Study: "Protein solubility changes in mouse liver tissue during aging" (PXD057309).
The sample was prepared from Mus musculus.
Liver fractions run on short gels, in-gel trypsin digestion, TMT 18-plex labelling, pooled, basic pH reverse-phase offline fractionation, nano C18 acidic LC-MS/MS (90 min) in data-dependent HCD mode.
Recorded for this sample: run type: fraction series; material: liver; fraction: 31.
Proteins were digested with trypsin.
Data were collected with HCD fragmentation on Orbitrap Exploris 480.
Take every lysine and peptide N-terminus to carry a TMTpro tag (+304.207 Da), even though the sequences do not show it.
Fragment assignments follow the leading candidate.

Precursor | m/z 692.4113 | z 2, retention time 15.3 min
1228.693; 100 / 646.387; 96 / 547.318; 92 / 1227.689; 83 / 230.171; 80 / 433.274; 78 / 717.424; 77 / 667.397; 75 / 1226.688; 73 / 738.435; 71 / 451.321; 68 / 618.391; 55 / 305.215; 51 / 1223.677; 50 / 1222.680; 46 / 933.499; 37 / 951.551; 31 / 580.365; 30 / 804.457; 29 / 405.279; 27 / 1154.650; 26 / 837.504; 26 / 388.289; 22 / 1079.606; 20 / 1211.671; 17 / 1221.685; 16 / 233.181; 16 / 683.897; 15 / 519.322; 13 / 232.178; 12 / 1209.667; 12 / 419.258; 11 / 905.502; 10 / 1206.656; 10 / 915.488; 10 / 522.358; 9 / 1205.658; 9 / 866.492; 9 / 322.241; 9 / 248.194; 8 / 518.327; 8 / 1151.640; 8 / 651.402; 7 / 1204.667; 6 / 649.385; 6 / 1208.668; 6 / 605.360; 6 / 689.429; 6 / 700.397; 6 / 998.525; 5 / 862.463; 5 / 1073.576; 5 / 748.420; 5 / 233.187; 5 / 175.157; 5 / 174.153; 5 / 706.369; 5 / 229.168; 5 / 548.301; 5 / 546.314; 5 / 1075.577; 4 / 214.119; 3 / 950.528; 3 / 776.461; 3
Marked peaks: int(NV) 214.119, whole tag 305.215, a1 405.279, y5++ 419.258, b1 433.274, y1 451.321, a2 519.322, b2 547.318, y2 580.365, a3 618.391, b3 646.387, y3-H2O 649.385, y3 667.397, precursor-NH3++ 683.897, a4 689.429, b4-NH3 700.397, b4 717.424, y4 738.435, a5 776.461, b5 804.457, y5 837.504, a6 905.502, b6-H2O 915.488, b6 933.499, y6 951.551
Sequence: QNVASEK (99%)
Elemental formula: C47[13C]14H104N12[15N]4O19 | Calculated mass: 1382.8015 Da | Intensity explained: 56% | Bonds covered: 6 of 6 | From protein: Brefeldin A-inhibited guanine nucleotide-exchange protein 1 (Arfgef1, G3X9K3) | Species: Mus musculus | Observed mass: 1382.808 Da | Order not shown by the fragments: none